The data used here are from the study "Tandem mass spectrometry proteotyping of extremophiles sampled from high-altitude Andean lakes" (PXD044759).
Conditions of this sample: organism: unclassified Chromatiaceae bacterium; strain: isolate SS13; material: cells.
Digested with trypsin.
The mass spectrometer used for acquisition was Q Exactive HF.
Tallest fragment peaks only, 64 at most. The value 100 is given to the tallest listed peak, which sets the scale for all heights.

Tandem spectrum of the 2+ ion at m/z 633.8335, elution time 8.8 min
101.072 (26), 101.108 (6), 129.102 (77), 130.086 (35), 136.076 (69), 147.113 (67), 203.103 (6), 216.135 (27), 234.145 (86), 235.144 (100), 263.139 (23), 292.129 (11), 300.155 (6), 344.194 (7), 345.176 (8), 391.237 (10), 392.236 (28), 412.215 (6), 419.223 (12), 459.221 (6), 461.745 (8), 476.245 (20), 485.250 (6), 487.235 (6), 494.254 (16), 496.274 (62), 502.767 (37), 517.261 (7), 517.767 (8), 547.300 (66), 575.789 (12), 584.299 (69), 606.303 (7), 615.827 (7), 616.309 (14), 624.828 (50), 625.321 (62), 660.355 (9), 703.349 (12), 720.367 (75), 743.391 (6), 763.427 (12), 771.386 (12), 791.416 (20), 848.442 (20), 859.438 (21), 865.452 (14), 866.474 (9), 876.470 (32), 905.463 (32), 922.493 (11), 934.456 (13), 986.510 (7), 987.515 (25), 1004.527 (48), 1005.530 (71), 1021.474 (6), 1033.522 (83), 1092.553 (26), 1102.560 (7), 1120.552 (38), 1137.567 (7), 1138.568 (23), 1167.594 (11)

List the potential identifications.
VYQRPFGGQSK
Match confidence: almost certain

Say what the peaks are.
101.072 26 imm Q
101.108 6 imm K
129.102 77 y1-18
130.086 35 y1-17
136.076 69 imm Y
147.113 67 y1
203.103 6 none
216.135 27 y2-18
234.145 86 y2
235.144 100 a2
263.139 23 b2
292.129 11 internal YQ
300.155 6 none
344.194 7 y3-18
345.176 8 y3-17
391.237 10 none
392.236 28 none
412.215 6 none
419.223 12 y4
459.221 6 y5-17
461.745 8 none
476.245 20 y5
485.250 6 none
487.235 6 none
494.254 16 y9-17^2
496.274 62 none
502.767 37 y9^2
517.261 7 b9^2
517.767 8 b9^2 13C
547.300 66 b4
575.789 12 y10-17^2
584.299 69 y10^2
606.303 7 none
615.827 7 none
616.309 14 none
624.828 50 prec-18^2
625.321 62 prec-17^2
660.355 9 none
703.349 12 none
720.367 75 y7
743.391 6 none
763.427 12 a6
771.386 12 none
791.416 20 b6
848.442 20 b7
859.438 21 y8-17
865.452 14 none
866.474 9 none
876.470 32 y8
905.463 32 b8
922.493 11 none
934.456 13 none
986.510 7 y9-18
987.515 25 none
1004.527 48 y9
1005.530 71 a9
1021.474 6 none
1033.522 83 b9
1092.553 26 a10
1102.560 7 none
1120.552 38 b10
1137.567 7 none
1138.568 23 none
1167.594 11 y10

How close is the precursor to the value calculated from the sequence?
That is an error of +0.6 ppm, since the calculated m/z is 633.8331.